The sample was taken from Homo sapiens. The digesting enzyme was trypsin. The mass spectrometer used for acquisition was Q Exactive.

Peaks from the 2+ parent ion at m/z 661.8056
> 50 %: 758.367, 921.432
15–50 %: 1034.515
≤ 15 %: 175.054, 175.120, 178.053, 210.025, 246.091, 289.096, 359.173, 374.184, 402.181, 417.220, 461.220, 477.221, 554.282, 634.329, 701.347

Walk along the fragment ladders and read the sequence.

The neutral mass calculated from the precursor m/z 661.8056 and charge 2+ is 1321.597 Da.

Beginning at water plus a proton (19.018), read the y ions from the C-terminus:
y1 175.120: +156.102 = R
y 417.220: +242.100 = a gap that could be N + Q
y 554.282: +137.062 = H
y 701.347: +147.065 = F
y 758.367: +57.020 = G
y 921.432: +163.065 = Y
y 1034.515: +113.083 = L/I
Taking the last y ion from MH+ leaves 288.09 = a gap that could be C(+57.02) + Q

From the N-terminus, the b series, with one proton (1.007) as its origin:
b 175.054: +174.047 = maybe S + S
b 289.096: +114.042 = N
b 402.181: +113.085 = L/I

Together the steps give [174.047 Da]NLYGFH[242.100 Da]R, with each open stretch written as its mass. L is written for L/I.

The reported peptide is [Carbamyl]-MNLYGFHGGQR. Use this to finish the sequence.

174.047 = [Carbamyl]-M (calculated 174.046)
242.100 = GGQ (calculated 242.102)
Calculated mass 1321.599 Da; observed 1321.597 Da.

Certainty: probable, 85%
Peak identities:
175.12 y1
417.22 y4
554.28 y5
701.35 y6
758.37 y7
921.43 y8
461.22 y8(2+)
1034.52 y9
175.05 b1
289.10 b2
402.18 b3
374.18 a3